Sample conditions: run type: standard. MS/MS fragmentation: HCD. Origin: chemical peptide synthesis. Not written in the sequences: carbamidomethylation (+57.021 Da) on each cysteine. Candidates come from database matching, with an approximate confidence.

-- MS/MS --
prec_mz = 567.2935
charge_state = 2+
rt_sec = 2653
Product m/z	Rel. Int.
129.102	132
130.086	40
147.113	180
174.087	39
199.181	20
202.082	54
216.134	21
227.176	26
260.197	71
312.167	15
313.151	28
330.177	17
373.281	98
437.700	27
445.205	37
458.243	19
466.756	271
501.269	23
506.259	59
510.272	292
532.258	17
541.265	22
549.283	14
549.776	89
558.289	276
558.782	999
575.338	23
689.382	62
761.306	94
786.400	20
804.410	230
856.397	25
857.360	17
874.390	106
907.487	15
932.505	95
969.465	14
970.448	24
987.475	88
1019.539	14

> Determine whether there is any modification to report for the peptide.
No, none.

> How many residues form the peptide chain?
It contains 10 residues.

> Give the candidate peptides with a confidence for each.
NSKDNSDLIK
Est. probability: 0.99

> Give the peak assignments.
147.11 -> y1, 260.20 -> y2, 373.28 -> y3, 575.34 -> y5, 689.38 -> y6, 804.41 -> y7, 932.51 -> y8, 466.76 -> y8²⁺, 1019.54 -> y9, 510.27 -> y9²⁺, 202.08 -> b2, 330.18 -> b3, 445.21 -> b4, 761.31 -> b7, 874.39 -> b8, 437.70 -> b8²⁺, 987.48 -> b9, 129.10 -> y1-H2O, 130.09 -> y1-NH3, 786.40 -> y7-H2O, 458.24 -> y8-NH3²⁺, 501.27 -> y9-H2O²⁺, 312.17 -> b3-H2O, 313.15 -> b3-NH3, 857.36 -> b8-NH3, 969.47 -> b9-H2O, 970.45 -> b9-NH3, 174.09 -> a2, 558.29 -> precursor-H2O²⁺, 558.78 -> precursor-NH3²⁺, 199.18 -> int LI-CO, 216.13 -> int SK, 227.18 -> int LI